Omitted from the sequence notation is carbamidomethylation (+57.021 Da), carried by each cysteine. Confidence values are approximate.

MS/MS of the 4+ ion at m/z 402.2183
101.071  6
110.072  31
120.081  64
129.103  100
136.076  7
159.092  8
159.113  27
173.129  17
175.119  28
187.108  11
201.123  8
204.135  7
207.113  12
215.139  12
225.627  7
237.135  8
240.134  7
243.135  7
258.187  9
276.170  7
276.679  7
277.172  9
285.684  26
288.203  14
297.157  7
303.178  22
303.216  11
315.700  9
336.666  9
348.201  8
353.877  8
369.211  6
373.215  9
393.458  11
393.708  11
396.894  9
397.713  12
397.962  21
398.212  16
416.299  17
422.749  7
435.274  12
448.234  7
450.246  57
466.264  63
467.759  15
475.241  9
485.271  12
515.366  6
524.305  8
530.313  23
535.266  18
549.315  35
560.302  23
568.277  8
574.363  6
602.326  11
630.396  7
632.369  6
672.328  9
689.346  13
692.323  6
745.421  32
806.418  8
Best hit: QKLQHWIHSCLR [90%]
Mods: only the fixed ones; Molecular formula: C71H112N24O17S; Calculated mass: 1604.8358 Da; Precursor error: +5.2 ppm; Explained intensity: 24%; Bonds covered: 5 of 11; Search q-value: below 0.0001; Protein: 1-phosphatidylinositol 4,5-bisphosphate phosphodiesterase delta-1 (Plcd1, Q8R3B1); Residues: 139-150; Organism: Mus musculus; Order taken from the database: Q1-I7
Peak assignments: 101.071 is a1; 110.072 is immonium H; 120.081 is b2-H2O++; 159.092 is immonium W; 175.119 is y1; 240.134 is b2-NH3; 288.203 is y2; 336.666 is y5++; 397.713 is prec-H2O++++; 397.962 is prec-NH3++++; 398.212 is prec-NH3++++ isotope; 448.234 is y3; 535.266 is y4; 672.328 is y5
Probable second peptide in the scan: FKSVDDVIKR (3+, m/z 402.90): 276.170 is b2; 303.216 is y2; 416.299 is y3; 515.366 is y4; 630.396 is y5; 692.323 is b6; 745.421 is y6

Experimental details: Sample source (organism): Mus musculus. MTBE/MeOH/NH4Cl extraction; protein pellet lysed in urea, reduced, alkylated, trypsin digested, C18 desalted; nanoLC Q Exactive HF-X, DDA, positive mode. Conditions of this sample: genotype: wild type; health: healthy. Cleaved with trypsin. The peptide ions were fragmented by HCD; the mass spectrometer was Q Exactive HF-X.